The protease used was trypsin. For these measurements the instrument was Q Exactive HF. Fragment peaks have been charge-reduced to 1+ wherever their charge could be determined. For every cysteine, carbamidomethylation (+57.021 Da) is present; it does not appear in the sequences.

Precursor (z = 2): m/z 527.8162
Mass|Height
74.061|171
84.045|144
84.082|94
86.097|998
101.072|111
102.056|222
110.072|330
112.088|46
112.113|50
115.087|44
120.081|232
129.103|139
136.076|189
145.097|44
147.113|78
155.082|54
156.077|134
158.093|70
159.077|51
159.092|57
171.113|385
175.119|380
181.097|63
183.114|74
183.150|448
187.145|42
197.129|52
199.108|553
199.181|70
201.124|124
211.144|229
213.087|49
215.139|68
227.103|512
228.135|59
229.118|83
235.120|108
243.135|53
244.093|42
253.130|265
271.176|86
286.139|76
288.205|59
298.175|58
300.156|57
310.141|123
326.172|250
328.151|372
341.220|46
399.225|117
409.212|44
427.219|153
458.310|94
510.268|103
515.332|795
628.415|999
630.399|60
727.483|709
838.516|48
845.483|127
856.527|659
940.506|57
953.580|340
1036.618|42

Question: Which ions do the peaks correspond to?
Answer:
628.415  y6
86.097  L/I immonium
515.332  y5
727.483  y7
856.527  y8
199.108  b2
227.103  internal-PE
171.113  a2
175.119  y1
328.151  b3
953.580  y9
326.172  internal-PEV
102.056  E immonium
74.061  a1
427.219  b4
84.045  E-H2O immonium
201.124  internal-EV-CO
310.141  b3-H2O
399.225  a4
458.310  y4
271.176  y2-NH3
229.118  internal-EV
158.093  y1-NH3
181.097  b2-H2O
288.205  y2
228.135  internal-LGG
300.156  a3
838.516  y8-H2O
112.088  R-NH3 immonium
341.220  internal-LGGI
409.212  b4-H2O

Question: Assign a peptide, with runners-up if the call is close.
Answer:
* TPEVLGGIIR - very strong, 99%

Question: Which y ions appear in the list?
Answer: y1, y2, y4, y5, y6, y7, y8 and y9.